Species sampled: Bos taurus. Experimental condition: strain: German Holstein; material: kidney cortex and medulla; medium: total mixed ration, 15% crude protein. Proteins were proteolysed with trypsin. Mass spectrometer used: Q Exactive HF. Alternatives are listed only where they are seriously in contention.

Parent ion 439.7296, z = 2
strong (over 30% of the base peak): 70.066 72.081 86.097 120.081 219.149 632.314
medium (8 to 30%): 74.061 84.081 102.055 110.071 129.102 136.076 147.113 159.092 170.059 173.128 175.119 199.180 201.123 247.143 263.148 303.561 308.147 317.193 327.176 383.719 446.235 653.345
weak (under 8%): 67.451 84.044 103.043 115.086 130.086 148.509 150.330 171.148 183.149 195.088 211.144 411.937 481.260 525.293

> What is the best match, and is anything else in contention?
FVWEAAR
How sure: 95%

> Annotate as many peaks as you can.
72.08 = imm(V), 84.04 = imm(E-H2O), 102.06 = imm(E), 120.08 = imm(F), 159.09 = imm(W), 175.12 = y1, 219.15 = a2, 247.14 = b2, 308.15 = y5-NH3^2, 317.19 = y3, 446.24 = y4, 632.31 = y5

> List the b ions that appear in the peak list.
b2.

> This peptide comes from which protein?
Carnosine synthase 1 (CARNS1, A0AAA9TNE9), residues 545 to 551; it is shared, with other genes numbering 1.

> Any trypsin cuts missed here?
Zero.